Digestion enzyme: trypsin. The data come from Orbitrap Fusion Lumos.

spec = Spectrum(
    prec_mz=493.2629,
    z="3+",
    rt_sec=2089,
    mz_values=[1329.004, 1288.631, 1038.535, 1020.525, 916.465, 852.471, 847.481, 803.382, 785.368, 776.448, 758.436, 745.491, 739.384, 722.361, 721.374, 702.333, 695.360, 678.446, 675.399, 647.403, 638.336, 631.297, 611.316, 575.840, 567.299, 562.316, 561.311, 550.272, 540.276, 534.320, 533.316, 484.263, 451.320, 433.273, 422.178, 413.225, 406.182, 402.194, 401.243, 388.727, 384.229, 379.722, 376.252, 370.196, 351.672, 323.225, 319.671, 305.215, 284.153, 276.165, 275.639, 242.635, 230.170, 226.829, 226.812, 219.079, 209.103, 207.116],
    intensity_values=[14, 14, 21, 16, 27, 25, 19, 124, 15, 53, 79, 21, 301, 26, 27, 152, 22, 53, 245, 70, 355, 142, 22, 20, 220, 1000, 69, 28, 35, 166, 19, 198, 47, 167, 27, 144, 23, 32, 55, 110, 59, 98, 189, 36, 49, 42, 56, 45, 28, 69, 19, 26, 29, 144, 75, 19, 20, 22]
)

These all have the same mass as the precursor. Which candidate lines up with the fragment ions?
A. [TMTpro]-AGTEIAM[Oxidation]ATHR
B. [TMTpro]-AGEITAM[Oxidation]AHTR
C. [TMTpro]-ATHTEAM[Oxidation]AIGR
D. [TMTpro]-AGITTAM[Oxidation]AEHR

Candidate B: [TMTpro]-AGEITAM[Oxidation]AHTR. How many b and y ions does each candidate match? 12 for A, 17 for B, 1 for C and 3 for D.

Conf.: 99%
Annotation: y2 276.165; y3 413.225; y3²⁺ 207.116; y4 484.263; y4²⁺ 242.635; y5 631.297; y6 702.333; y6²⁺ 351.672; y7 803.382; y7²⁺ 402.194; y8 916.465; b1 376.252; b2 433.273; b3 562.316; b4 675.399; b5 776.448; b6 847.481; y5-CH4SO 567.299; y6-CH4SO 638.336; y6-CH4SO²⁺ 319.671; y7-CH4SO 739.384; y7-H2O 785.368; y7-CH4SO²⁺ 370.196; y8-CH4SO 852.471; y10-CH4SO 1038.535; b5-H2O 758.436; a3 534.320; a4 647.403; int. AH 209.103; int. AM[Oxidation] 219.079; tag ion 305.215